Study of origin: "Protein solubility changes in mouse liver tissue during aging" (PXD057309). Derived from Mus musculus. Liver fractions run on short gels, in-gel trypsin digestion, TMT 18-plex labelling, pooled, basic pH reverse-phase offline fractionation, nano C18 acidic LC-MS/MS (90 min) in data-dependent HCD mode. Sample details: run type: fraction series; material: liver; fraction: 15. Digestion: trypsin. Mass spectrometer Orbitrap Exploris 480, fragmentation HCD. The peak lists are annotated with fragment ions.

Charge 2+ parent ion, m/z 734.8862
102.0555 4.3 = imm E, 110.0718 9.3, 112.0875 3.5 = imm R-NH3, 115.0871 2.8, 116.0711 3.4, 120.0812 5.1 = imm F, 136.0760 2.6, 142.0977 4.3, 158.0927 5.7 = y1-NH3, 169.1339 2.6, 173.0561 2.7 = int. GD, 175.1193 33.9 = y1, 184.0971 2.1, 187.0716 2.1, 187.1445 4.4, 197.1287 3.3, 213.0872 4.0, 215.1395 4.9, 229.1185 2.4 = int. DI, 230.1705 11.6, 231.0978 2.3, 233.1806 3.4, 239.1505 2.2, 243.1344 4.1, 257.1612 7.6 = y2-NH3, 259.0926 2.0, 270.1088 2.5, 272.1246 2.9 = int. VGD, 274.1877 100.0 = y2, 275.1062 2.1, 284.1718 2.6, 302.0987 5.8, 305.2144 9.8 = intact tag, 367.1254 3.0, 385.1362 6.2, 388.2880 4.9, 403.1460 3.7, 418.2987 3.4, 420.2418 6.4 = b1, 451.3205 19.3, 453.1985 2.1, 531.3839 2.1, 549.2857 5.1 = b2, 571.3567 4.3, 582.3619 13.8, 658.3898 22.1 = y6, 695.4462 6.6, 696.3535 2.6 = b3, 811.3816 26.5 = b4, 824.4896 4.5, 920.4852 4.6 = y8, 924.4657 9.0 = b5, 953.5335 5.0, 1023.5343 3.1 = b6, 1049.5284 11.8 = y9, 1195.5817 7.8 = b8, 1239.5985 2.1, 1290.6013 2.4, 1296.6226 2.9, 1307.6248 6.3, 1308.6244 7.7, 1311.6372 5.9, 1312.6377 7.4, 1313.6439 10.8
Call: [+304.2071]-DEFDIVGDVR
Confidence: 99%
Alternative assignments: none found
Mods: a TMTpro tag on the N-terminus
Calculated monoisotopic mass: 1467.7530 Da
Error: +3.3 ppm
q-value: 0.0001
Source protein: Alanine--glyoxylate aminotransferase 2, mitochondrial (Agxt2, Q3UEG6)
Species: Mus musculus
Stretches of unproven order: G7-D8